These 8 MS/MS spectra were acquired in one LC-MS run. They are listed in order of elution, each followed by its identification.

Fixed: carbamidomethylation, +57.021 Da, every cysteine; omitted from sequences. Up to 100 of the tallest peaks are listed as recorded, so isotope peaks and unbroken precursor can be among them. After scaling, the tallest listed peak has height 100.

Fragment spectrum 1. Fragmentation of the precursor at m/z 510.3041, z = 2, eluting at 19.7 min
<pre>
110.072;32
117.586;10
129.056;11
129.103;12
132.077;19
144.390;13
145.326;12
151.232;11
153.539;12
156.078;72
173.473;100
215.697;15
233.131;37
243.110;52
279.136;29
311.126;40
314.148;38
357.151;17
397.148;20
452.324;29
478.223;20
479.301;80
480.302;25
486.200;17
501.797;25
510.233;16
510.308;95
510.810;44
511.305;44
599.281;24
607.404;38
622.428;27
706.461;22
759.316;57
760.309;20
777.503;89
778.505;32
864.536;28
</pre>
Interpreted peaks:
parent++: 510.308
y7+: 777.503
y4+: 479.301
y1+: 156.078
b2+: 243.110
parent++ isotope: 510.810
b3+: 314.148
Imm-H: 110.072
y7+ isotope: 778.505
internal KPLL: 452.324
b8+: 864.536
y4+ isotope: 480.302
parent-NH3++: 501.797
y6+: 706.461
Top hit: NQAVKPLLH
Conf.: 99%

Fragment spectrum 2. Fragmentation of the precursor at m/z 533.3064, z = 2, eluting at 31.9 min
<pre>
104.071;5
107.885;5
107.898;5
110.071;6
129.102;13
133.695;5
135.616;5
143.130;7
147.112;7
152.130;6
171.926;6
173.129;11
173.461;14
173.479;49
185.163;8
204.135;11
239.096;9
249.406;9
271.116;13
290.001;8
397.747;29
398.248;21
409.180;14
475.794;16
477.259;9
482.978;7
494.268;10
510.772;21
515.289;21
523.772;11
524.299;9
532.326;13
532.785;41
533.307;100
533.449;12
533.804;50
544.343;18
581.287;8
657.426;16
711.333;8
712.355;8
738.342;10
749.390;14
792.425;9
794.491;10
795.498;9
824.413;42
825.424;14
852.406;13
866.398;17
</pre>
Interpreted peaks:
parent++: 533.307
parent++ isotope: 533.804
y7++: 397.747
y7++ isotope: 398.248
y5+: 544.343
y9++: 475.794
y6+: 657.426
b4+: 409.180
b7+: 749.390
y1-H2O+: 129.102
y2+: 204.135
y7+: 794.491
y7+ isotope: 795.498
parent-H2O++: 524.299
y1+: 147.112
Imm-H: 110.071
Top hit: DGVHIINIGK
Conf.: 99%

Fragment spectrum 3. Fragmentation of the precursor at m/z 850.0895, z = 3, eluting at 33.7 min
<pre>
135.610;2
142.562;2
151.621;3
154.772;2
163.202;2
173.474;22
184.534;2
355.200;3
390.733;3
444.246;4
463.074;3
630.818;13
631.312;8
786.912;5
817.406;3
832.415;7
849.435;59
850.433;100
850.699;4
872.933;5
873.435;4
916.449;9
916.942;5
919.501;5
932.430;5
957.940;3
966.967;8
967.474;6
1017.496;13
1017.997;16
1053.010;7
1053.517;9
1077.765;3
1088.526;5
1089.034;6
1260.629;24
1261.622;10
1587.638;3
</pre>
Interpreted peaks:
y11+: 1260.629
y20++ isotope: 1017.997
y11++: 630.818
y20++: 1017.496
y11+ isotope: 1261.622
y21++ isotope: 1053.517
y18++: 916.449
y19++: 966.967
y21++: 1053.010
y22++ isotope: 1089.034
y19++ isotope: 967.474
y17++: 872.933
y15++: 786.912
y8+: 919.501
y22++: 1088.526
y17++ isotope: 873.435
b5+: 444.246
b4-H2O+: 355.200
Top hit: VTTAAATTSGDAAAVPEDGDKPFTVR
Conf.: 90%

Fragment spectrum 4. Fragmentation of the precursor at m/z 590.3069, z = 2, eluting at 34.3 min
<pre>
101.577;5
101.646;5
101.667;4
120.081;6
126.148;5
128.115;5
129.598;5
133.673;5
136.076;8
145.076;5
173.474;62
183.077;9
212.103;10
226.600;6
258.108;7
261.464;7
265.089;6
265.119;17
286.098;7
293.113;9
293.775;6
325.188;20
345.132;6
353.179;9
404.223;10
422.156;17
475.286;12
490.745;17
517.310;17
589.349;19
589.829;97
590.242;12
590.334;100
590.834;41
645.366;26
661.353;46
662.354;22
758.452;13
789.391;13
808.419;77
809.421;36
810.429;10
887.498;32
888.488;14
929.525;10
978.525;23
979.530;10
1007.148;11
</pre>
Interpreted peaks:
y8+: 808.419
y7+: 661.353
y8+ isotope: 809.421
y10+: 978.525
y7+ isotope: 662.354
y5+: 475.286
y8+ 2nd isotope: 810.429
y10+ isotope: 979.530
b2-H2O+: 183.077
b4-H2O+: 353.179
b3+: 258.108
Imm-F: 120.081
Top hit: EAGLFADGTAVK at M+1
Conf.: 90%
Apparently also in the isolation window: YEELQITAGR/2 at m/z 590.30, with b2+ 293.113, y4+ 404.223, b3+ 422.156, y5+ 517.310, y6+ 645.366, y7+ 758.452, y8+ 887.498

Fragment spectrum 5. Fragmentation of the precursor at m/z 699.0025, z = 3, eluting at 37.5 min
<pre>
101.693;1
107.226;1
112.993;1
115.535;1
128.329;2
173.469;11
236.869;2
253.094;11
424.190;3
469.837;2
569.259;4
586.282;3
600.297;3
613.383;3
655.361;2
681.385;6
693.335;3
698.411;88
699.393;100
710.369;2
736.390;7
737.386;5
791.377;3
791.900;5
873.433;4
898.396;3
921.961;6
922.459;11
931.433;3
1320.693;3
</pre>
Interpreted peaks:
b2+: 253.094
y15++ isotope: 922.459
y6+: 736.390
y15++: 921.961
y13++: 791.900
parent-NH3+++: 693.335
internal PYY: 424.190
b8+: 931.433
y12++: 710.369
Top hit: DHPYYVGVQYHPEYLSK
Conf.: 90%

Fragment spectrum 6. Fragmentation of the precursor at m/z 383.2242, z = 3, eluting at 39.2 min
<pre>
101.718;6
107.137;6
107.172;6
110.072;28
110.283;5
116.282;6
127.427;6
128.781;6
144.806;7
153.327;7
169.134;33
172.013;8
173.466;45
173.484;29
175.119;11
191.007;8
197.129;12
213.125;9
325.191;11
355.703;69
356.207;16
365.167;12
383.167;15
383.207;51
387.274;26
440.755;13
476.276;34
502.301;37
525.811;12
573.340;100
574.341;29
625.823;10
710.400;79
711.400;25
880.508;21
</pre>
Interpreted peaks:
y5+: 573.340
y6+: 710.400
y6++: 355.703
y4+: 502.301
y9++: 476.276
a2+: 169.134
parent++: 574.341
Imm-H: 110.072
y3+: 387.274
y6+ isotope: 711.400
y8+: 880.508
y6++ isotope: 356.207
y8++: 440.755
y10++: 525.811
b2+: 197.129
b4+: 325.191
y1+: 175.119
Top hit: PVAGIHADLVR
Conf.: 99%

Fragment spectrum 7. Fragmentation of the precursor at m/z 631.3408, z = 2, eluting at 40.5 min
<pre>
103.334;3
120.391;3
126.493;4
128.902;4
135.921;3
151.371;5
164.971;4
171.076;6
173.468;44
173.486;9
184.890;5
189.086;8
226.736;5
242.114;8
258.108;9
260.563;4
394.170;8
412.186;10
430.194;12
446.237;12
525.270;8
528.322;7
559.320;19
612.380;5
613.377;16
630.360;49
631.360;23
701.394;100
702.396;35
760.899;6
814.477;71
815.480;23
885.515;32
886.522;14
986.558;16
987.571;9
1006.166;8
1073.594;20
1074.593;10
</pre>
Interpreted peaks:
y7+: 701.394
y8+: 814.477
y7+ isotope: 702.396
y9+: 885.515
y8+ isotope: 815.480
y11+: 1073.594
y5+: 559.320
y10+: 986.558
y9+ isotope: 886.522
y4+: 446.237
b5-H2O+: 430.194
y11+ isotope: 1074.593
b3-H2O+: 258.108
b2+: 189.086
b2-H2O+: 171.076
Top hit: STSTAIAALEAAR
Conf.: 99%

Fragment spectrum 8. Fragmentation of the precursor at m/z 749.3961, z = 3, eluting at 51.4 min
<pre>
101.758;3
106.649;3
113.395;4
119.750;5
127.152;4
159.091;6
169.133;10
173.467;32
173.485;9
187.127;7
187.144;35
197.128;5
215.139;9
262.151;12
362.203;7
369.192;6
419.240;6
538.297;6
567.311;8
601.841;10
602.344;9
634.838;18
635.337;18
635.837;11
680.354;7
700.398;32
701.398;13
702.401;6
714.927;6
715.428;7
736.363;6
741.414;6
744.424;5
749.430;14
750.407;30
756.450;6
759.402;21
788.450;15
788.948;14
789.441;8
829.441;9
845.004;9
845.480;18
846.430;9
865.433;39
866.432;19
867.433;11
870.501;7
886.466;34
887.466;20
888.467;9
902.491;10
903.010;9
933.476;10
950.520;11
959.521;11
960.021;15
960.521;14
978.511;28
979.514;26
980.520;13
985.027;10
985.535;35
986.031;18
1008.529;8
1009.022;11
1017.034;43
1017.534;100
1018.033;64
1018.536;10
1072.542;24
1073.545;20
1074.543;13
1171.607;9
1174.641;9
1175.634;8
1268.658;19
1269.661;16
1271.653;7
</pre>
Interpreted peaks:
b8+: 865.433
y9+: 886.466
y7+: 700.398
b9+: 978.511
b9+ isotope: 979.514
y10+: 1072.542
y9+ isotope: 887.466
y10+ isotope: 1073.545
b8+ isotope: 866.432
y12+: 1268.658
y12++: 634.838
y12++ isotope: 635.337
y12+ isotope: 1269.661
y7+ isotope: 701.398
b9+ 2nd isotope: 980.520
y10+ 2nd isotope: 1074.543
b8+ 2nd isotope: 867.433
a9+: 950.520
y12++ 2nd isotope: 635.837
y8+: 829.441
b11+: 1174.641
y11+: 1171.607
y9+ 2nd isotope: 888.467
b11+ isotope: 1175.634
b6+: 680.354
y4+: 362.203
b10++: 538.297
Imm-W: 159.091
b7++: 369.192
y7+ 2nd isotope: 702.401
b4+: 419.240
Top hit: HALPFNGQLPVWGEPQIAGSK
Conf.: 99%

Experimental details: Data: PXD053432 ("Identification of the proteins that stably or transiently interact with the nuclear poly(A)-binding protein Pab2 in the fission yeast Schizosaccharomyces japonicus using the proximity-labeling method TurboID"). The sample was prepared from Schizosaccharomyces japonicus. Cells lysed in RIPA buffer; biotinylated proteins captured on streptavidin beads, trypsin-digested, desalted on SOLAµ plates; label-free nanoLC-MS/MS (Easy-nLC 1200, 60-min C18 gradient) on Orbitrap Fusion; MaxQuant search. Digested with trypsin. Instrument and fragmentation method: Orbitrap Fusion, HCD.